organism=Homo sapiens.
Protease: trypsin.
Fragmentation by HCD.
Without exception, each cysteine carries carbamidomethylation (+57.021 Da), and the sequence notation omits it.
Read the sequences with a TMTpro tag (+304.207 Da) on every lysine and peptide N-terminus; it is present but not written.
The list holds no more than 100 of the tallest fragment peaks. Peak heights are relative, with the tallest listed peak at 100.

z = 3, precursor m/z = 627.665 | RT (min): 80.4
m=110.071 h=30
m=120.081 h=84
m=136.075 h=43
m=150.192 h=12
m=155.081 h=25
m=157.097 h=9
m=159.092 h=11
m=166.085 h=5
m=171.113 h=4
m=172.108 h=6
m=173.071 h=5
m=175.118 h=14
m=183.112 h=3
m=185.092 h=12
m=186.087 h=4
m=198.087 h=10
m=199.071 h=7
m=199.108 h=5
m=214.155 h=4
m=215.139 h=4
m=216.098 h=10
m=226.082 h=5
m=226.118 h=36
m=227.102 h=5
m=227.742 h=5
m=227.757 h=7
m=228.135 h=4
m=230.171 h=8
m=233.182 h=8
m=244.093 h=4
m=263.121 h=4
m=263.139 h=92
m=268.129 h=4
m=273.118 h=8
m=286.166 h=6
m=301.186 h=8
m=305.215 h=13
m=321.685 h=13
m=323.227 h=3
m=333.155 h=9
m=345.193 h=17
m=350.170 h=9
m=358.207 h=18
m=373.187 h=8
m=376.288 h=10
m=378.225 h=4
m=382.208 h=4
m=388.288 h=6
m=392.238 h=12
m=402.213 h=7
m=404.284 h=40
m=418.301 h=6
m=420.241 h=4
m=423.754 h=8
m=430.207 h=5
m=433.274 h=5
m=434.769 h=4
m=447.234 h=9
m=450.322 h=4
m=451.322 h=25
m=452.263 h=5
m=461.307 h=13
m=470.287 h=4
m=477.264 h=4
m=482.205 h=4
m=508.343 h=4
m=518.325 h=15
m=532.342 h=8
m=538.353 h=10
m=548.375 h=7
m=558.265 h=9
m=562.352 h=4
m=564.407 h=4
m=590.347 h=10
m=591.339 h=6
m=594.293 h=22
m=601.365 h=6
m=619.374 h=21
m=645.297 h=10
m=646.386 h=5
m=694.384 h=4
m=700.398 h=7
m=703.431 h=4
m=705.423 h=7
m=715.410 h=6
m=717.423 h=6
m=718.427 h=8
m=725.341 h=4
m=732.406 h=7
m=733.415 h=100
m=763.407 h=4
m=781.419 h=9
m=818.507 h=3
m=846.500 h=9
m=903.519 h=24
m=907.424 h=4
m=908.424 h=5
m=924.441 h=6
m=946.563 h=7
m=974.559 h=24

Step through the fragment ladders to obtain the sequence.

Since the precursor at m/z 627.665 has charge 3+, its neutral mass is 1879.973 Da.

y-ion series, C-terminus onward, starting at 19.018 (water plus a proton):
y1 166.085: +147.067 = F
y2 263.139: +97.054 = P
y3 350.170: +87.031 = S
y(n) 907.424: +557.254 = residues left unassigned
MH+ minus the last y ion: 973.56 = residues left unassigned

Take a proton (1.007) as the start and read the b series from the N-terminus:
b1 404.284: +403.277 = V with the terminal +304.21
b2 461.307: +57.023 = G
b3 518.325: +57.018 = G
b4 619.374: +101.049 = T
b5 733.415: +114.041 = N
b6 846.500: +113.085 = L/I
b7 903.519: +57.019 = G
b8 974.559: +71.040 = A

Together the steps give VGGTNLGA{557.254}SPF, with each open stretch written as its mass. L = Leu or Ile.

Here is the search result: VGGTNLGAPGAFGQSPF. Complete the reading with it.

557.254 Da is PGAFGQ, whose residues add up to 557.260.
The whole peptide comes to 1879.975 Da, against 1879.973 measured.

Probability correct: 99%
What each peak is: 120.08: Imm-F, 166.09: y1, 198.09: int GGT-H2O, 216.10: int GGT, 226.12: int GAP, 263.14: y2, 273.12: int GTN, 305.22: whole tag, 333.16: int FGQ, 350.17: y3, 373.19: int PGAF, 376.29: a1, 404.28: b1, 430.21: int PGAFG, 461.31: b2, 518.33: b3, 558.27: int PGAFGQ, 601.37: b4-H2O, 619.37: b4, 705.42: a5, 715.41: b5-H2O, 733.42: b5, 818.51: a6, 846.50: b6, 903.52: b7, 907.42: y9, 908.42: y9 isotope, 946.56: a8, 974.56: b8